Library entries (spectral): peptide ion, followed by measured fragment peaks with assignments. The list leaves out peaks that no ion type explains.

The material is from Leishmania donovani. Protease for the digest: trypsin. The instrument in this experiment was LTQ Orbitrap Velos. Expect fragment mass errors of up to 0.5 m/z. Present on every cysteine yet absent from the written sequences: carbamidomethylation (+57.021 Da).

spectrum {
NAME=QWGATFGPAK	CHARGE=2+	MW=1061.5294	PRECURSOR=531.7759
pk 287.17 680 (a2)
pk 297.06 3062 (b2-H2O or y3-H2O)
pk 315.11 2764 (b2 or y3)
pk 354.09 823 (b3-H2O)
pk 355.07 3916 (b3-NH3)
pk 372.17 7578 (y4)
pk 425.25 837 (b4-H2O)
pk 426.16 2971 (b4-NH3)
pk 620.28 8110 (y6)
pk 673.35 1107 (y7-H2O or b6-H2O)
pk 730.35 2803 (y8-H2O or b7-H2O)
pk 748.30 10000 (y8)
pk 898.44 2272 (b9-H2O)
pk 916.37 845 (b9)
}
Probability: 99%

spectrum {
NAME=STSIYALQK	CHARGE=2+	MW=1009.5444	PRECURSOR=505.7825
pk 171.02 1764 (b2-H2O)
pk 189.02 2179 (b2)
pk 258.05 1881 (b3-H2O)
pk 389.28 1201 (b4)
pk 402.86 2133 (y7-H2O^2+)
pk 442.21 1548 (y4-NH3)
pk 459.28 4083 (y4)
pk 552.33 3661 (b5)
pk 622.29 9158 (y5)
pk 735.34 1574 (y6)
pk 736.30 4152 (b7)
pk 804.38 1372 (y7-H2O)
pk 822.45 10000 (y7)
pk 864.42 1786 (b8)
}
Probability: 99%

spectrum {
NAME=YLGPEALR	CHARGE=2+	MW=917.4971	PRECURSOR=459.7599
pk 175.03 465 (y1)
pk 249.06 5479 (a2)
pk 277.06 2769 (b2)
pk 288.14 223 (y2)
pk 334.17 436 (b3)
pk 359.23 326 (y3)
pk 431.13 193 (b4)
pk 488.34 331 (y4)
pk 585.28 1018 (y5)
pk 642.32 10000 (y6)
pk 643.29 918 (y6 isotope)
}
Probability: 99%